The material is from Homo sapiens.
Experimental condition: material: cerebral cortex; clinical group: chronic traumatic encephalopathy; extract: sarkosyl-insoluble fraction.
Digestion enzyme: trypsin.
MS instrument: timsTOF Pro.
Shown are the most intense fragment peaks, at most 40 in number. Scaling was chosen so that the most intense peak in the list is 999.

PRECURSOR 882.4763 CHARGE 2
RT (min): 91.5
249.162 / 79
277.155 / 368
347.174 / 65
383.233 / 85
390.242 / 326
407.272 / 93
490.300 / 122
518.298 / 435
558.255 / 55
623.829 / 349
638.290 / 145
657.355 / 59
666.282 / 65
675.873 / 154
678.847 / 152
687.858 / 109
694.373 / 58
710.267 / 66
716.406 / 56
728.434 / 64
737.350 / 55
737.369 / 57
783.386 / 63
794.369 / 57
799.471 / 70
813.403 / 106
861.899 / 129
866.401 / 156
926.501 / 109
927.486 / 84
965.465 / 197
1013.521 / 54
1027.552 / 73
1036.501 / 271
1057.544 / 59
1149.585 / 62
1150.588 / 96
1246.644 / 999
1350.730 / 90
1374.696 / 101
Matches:
#1 YLLQPIAVEVFSGDGR - confident, 99%
PTMs: none
Chemical formula: C81H126N20O24
Calculated mass: 1762.9254 Da
Precursor error: +7.2 ppm
Explained intensity: 71%
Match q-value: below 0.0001
Source protein: WD repeat and FYVE domain-containing protein 3 (WDFY3, Q8IZQ1)
Residues: 2622-2637
Observed mass: 1762.938 Da
What each peak is: y3 at 347.17, y6 at 638.29, y7 at 737.35, y8 at 866.40, y9 at 965.47, y10 at 1036.50, y11 at 1149.59, y12 at 1246.64, y12(2+) at 623.83, y13 at 1374.70, y13(2+) at 687.86, b2 at 277.16, b3 at 390.24, b4 at 518.30, b6 at 728.43, b7 at 799.47, y13-H2O(2+) at 678.85, a2 at 249.16, a4 at 490.30